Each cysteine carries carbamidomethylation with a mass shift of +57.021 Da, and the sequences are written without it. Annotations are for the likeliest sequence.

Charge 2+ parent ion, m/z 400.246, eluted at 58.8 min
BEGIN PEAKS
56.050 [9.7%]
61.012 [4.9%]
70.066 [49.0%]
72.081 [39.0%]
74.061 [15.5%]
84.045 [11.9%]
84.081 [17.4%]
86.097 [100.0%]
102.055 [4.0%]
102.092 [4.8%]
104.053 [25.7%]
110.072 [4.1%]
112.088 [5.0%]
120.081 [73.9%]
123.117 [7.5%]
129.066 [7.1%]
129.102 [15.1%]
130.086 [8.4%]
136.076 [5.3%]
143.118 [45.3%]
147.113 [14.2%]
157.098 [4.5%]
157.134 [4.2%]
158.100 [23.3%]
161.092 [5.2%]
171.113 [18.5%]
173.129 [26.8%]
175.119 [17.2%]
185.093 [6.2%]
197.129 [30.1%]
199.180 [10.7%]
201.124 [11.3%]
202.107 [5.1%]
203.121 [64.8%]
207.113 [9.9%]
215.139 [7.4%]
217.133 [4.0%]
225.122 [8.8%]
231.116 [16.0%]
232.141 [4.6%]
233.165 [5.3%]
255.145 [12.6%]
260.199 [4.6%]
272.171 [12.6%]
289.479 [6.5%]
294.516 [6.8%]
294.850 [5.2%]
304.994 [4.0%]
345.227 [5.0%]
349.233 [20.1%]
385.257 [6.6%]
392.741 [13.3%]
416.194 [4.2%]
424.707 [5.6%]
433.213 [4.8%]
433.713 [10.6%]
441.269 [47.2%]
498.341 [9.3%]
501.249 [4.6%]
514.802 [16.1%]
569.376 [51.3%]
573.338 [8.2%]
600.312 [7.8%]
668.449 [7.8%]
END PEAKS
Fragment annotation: 86.097 -> imm L/I | 203.121 -> a2 | 569.376 -> y5 | 70.066 -> imm P | 143.118 -> VA-CO internal | 72.081 -> imm V | 104.053 -> imm M | 171.113 -> VA internal | 175.119 -> y1 | 231.116 -> b2 | 255.145 -> y2-NH3 | 272.171 -> y2 | 498.341 -> y4 | 668.449 -> y6 | 385.257 -> y3 | 112.088 -> imm R-NH3
Candidates, best first:
#1 MVALLPR, probability 0.99
Calculated mass: 798.4786 Da; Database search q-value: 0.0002; Measured neutral mass: 798.477 Da

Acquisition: Peptides were produced with trypsin as the protease. Fragmentation by HCD; spectra measured on Q Exactive HF-X.